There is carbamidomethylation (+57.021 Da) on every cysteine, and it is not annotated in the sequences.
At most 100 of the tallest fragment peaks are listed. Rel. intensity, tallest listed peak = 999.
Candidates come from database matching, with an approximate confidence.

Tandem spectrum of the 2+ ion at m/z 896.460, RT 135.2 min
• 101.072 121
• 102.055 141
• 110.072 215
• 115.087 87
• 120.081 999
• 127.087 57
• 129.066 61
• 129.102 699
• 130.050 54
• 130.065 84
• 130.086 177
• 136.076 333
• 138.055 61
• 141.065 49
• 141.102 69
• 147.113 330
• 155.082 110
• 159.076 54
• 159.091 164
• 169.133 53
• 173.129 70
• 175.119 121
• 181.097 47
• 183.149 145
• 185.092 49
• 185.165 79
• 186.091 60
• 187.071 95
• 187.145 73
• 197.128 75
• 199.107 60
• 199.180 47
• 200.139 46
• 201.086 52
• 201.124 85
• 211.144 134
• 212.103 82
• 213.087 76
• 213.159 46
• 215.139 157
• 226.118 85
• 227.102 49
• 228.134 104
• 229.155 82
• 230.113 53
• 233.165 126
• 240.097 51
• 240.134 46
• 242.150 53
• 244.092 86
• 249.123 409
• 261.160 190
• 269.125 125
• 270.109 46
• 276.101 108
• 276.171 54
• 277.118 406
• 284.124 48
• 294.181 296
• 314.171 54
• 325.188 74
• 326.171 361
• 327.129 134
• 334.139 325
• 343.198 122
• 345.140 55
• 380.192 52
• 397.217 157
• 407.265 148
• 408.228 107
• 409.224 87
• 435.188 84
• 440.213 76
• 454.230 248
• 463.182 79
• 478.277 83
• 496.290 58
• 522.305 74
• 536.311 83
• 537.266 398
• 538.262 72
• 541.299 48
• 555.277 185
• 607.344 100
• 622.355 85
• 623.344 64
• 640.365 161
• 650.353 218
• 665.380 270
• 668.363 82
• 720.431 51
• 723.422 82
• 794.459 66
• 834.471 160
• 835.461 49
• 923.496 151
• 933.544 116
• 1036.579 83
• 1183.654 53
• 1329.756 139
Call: FEGEPGNKVNLAELFK
Conf.: 90%
Mods: none
Theoretical neutral mass: 1790.9203 Da
Explained intensity: 42%
Protein match: Peroxiredoxin-5, mitochondrial (PRDX5, P30044)
Location: 68-83
Species: Homo sapiens
Residues the ladder does not order: F1-E2, P5-K8
Peak identities: 102.06 (immonium E), 120.08 (immonium F), 129.10 (y1-H2O), 130.09 (y1-NH3), 147.11 (y1), 249.12 (a2), 269.13 (int PGN), 276.17 (y2-H2O), 277.12 (b2), 284.12 (int GEP), 294.18 (y2), 314.17 (int LAE), 334.14 (b3), 397.22 (int PGNK), 407.27 (y3), 435.19 (a4), 463.18 (b4), 496.29 (int PGNKV), 536.31 (y4), 607.34 (y5), 665.38 (y12^2+), 720.43 (y6), 834.47 (y7), 933.54 (y8), 1329.76 (y12)

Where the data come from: This sample is of Homo sapiens origin. Sample conditions: material: peripheral blood mononuclear cells; treatment: inflammatory stimulation plus dexamethasone; extract: cytoplasmic proteins. Fragment ions were generated by HCD.